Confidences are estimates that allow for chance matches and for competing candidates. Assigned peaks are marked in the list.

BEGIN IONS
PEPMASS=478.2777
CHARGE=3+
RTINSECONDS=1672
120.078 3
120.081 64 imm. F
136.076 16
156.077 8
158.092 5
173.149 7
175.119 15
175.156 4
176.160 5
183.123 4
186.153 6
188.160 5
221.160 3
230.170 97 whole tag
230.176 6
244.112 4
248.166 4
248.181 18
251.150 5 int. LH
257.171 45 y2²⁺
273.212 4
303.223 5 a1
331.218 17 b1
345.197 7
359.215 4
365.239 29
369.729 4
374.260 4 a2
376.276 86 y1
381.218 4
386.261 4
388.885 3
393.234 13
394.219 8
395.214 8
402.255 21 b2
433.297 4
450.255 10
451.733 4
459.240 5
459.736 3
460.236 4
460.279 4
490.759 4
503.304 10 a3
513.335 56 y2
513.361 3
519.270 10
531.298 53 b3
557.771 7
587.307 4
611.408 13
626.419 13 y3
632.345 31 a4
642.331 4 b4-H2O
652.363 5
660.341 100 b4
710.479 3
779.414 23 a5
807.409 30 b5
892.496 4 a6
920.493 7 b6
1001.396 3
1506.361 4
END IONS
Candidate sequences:
- (tmt)-TAEEFLHK(tmt): confident
Calculated monoisotopic mass: 1431.8128 Da; Share of listed intensity explained: 70%; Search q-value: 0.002; Order not fixed by the main ion series: none

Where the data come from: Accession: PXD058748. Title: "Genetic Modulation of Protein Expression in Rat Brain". The sample material stems from Rattus norvegicus. Sample conditions: material: whole brain. The digest was prepared with trypsin. Precursors were fragmented using HCD; instrument: Orbitrap Fusion.